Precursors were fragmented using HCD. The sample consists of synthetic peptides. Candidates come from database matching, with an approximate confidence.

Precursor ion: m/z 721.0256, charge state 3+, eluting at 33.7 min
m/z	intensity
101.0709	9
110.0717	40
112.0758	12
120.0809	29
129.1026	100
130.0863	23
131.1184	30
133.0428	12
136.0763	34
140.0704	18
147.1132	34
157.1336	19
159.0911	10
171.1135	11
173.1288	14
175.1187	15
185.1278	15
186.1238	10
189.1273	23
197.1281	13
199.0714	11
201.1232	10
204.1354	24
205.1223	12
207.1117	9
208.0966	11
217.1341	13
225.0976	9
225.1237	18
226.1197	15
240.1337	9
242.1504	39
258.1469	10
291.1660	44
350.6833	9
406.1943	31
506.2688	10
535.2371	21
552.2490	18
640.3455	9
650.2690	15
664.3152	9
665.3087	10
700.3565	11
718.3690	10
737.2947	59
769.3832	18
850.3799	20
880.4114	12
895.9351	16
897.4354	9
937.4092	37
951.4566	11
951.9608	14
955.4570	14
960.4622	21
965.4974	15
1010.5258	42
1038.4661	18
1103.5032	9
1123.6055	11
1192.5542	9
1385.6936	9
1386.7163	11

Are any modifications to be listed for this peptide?
The answer is no.

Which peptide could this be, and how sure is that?
LQESPRVAELTSLSDEDSGK
Reliability: firm

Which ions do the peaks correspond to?
147.1132 (y1) | 204.1354 (y2) | 291.1660 (y3) | 406.1943 (y4) | 535.2371 (y5) | 650.2690 (y6) | 737.2947 (y7) | 850.3799 (y8) | 937.4092 (y9) | 1038.4661 (y10) | 895.9351 (y17^2) | 960.4622 (y18^2) | 242.1504 (b2) | 1010.5258 (b9) | 1123.6055 (b10) | 129.1026 (y1-H2O) | 130.0863 (y1-NH3) | 186.1238 (y2-H2O) | 951.4566 (y18-H2O^2) | 951.9608 (y18-NH3^2) | 225.1237 (b2-NH3) | 171.1135 (int VA) | 173.1288 (int SL-CO) | 201.1232 (int SL) | 101.0709 (imm(Q))